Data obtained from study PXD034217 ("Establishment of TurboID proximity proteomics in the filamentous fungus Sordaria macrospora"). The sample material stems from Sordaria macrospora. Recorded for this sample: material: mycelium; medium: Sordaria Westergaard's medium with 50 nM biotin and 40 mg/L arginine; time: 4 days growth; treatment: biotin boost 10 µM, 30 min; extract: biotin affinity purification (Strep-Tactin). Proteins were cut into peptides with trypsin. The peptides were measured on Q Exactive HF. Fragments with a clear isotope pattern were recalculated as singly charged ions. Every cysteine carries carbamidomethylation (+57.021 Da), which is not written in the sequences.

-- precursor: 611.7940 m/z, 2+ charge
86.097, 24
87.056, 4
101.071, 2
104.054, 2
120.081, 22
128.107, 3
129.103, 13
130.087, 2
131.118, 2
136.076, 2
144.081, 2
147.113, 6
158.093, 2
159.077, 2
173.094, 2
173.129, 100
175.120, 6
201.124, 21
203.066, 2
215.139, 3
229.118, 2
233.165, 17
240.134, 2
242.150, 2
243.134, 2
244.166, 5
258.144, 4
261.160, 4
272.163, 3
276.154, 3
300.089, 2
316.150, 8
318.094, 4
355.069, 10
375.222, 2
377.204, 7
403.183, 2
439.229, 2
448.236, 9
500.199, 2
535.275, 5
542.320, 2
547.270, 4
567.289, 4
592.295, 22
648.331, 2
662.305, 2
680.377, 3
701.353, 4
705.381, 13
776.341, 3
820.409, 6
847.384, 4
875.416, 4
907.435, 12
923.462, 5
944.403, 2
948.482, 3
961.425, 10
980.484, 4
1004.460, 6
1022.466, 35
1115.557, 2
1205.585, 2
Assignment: SIDSDIGSATEK (0.99)
Modifications: none; Calculated mass: 1221.5725 Da; Share of listed intensity explained: 65%; Order not fixed by the main ion series: S1-I2
Interpreted peaks: {"imm(L/I)": 86.097, "y1-H2O": 129.103, "y1-NH3": 130.087, "y1": 147.113, "int. SA": 159.077, "int. AT": 173.094, "a2": 173.129, "b2": 201.124, "int. DS": 203.066, "int. ID": 229.118, "y2-H2O": 258.144, "y2": 276.154, "b3": 316.150, "int. DSD": 318.094, "y3": 377.204, "b4": 403.183, "y4": 448.236, "b5-H2O": 500.199, "y5": 535.275, "y6": 592.295, "y7": 705.381, "y8": 820.409, "y9": 907.435, "y10-H2O": 1004.460, "y10": 1022.466}